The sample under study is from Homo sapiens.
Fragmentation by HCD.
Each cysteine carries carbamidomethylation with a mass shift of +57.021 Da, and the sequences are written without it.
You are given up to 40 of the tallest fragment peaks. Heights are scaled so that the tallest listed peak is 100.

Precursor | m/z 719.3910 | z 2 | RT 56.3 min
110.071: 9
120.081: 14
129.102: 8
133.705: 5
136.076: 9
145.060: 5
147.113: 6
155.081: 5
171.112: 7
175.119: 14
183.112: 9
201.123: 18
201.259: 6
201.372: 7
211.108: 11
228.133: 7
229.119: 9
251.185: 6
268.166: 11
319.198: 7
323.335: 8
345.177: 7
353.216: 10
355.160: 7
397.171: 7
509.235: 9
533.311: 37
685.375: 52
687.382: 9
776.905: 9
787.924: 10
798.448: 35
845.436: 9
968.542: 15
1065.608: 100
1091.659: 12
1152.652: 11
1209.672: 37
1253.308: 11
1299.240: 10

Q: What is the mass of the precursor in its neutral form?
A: Result 1436.767 Da; calc: (m/z − 1.00728) × 2.

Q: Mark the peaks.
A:
120.081 immonium F
136.076 immonium Y
145.060 GS internal
155.081 PG internal
171.112 GL internal
175.119 y_1+
201.123 a_2+
211.108 b_2-H2O+
229.119 b_2+
268.166 PGL internal
355.160 b_4-H2O+
509.235 b_6-H2O+
533.311 y_9++
685.375 y_5+
798.448 y_6+
968.542 y_8+
1065.608 y_9+
1152.652 y_10+
1209.672 y_11+

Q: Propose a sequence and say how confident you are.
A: EVGSPGLLFYSLR
Confidence: confident, 99%

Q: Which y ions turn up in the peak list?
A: y1, y5, y6, y8, y9, y10 and y11.

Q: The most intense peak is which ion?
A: The identity of the m/z 1065.608 peak is y_9+: the last 9 residues (PGLLFYSLR), charge 1+.

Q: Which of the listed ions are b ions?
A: b2.